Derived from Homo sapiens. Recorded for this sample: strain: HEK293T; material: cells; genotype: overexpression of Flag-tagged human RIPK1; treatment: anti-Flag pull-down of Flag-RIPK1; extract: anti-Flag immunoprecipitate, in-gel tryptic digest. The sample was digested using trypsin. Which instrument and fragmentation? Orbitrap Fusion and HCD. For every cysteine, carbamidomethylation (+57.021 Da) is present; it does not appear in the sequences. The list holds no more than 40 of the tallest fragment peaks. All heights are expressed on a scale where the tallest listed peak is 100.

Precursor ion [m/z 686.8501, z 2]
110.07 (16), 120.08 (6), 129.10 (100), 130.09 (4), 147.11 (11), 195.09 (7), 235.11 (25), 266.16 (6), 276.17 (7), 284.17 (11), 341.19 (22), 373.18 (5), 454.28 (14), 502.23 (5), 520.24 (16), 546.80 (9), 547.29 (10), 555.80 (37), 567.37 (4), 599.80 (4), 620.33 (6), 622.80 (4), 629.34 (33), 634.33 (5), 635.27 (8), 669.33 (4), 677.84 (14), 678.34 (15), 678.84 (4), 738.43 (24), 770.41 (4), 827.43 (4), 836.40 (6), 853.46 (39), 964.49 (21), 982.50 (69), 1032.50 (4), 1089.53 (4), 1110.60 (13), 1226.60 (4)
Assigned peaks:
  147.11 y1
  284.17 y2
  341.19 y3
  454.28 y4
  567.37 y5
  738.43 y7
  853.46 y8
  982.50 y9
  1110.60 y10
  555.80 y10^2
  629.34 y11^2
  520.24 b4
  635.27 b5
  1032.50 b9
  1089.53 b10
  1226.60 b11
  129.10 y1-H2O
  130.09 y1-NH3
  266.16 y2-H2O
  964.49 y9-H2O
  546.80 y10-H2O^2
  547.29 y10-NH3^2
  620.33 y11-H2O^2
  502.23 b4-H2O
  235.11 a2
  677.84 prec-H2O^2
  678.34 prec-NH3^2
  195.09 internal GH
  276.17 internal FK
  110.07 imm H
  120.08 imm F
Top candidate: DFKEDGNILGHK (almost certain, 99%)
Modified residues: none | Precursor error: +5.4 ppm | Explained intensity: 93% | Bonds covered: 10 of 11 | Taxon: Aequorea victoria | Neutral mass: 1371.686 Da | Residues the ladder does not order: G6-N7